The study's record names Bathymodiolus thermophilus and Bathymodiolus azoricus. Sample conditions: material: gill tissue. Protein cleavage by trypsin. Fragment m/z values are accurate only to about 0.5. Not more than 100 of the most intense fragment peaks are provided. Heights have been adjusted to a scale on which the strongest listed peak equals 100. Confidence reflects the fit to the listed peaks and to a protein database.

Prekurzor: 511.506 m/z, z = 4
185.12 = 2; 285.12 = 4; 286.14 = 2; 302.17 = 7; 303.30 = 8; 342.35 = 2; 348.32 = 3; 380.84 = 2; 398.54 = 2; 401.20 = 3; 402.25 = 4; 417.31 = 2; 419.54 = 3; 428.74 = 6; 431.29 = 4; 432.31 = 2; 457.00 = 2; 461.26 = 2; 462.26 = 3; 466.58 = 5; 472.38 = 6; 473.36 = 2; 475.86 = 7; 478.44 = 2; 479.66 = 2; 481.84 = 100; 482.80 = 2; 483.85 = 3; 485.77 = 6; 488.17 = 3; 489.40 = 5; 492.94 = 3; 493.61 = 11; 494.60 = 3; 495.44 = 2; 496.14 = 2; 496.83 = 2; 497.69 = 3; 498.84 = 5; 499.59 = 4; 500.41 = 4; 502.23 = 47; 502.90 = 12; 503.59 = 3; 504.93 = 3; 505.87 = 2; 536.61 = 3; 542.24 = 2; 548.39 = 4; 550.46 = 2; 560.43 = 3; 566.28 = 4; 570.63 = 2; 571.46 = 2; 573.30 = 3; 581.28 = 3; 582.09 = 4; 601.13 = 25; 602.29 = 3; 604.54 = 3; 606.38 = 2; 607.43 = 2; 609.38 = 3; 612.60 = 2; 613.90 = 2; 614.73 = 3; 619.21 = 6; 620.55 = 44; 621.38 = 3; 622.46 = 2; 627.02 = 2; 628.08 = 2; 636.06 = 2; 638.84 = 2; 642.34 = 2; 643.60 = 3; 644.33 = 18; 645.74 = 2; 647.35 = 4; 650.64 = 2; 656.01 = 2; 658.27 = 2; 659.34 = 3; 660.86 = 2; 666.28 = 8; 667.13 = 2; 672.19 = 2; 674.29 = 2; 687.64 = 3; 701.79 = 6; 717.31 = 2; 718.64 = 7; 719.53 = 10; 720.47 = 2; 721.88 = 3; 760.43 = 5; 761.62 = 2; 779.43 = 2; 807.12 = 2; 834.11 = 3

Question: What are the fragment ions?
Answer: 303.30 = y_3; 431.29 = y_4; 432.31 = y_4+i; 481.84 = y_13(3+); 601.13 = b_5; 602.29 = b_5+i; 620.55 = y_16(3+); 644.33 = y_17(3+); 647.35 = y_6; 760.43 = y_7; 761.62 = y_7+i

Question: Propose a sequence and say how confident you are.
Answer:
  IADWDPHTHPIISEQAGR: 99%

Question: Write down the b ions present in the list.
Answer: b5.

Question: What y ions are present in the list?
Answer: y3, y4, y6, y7, y13, y16 and y17.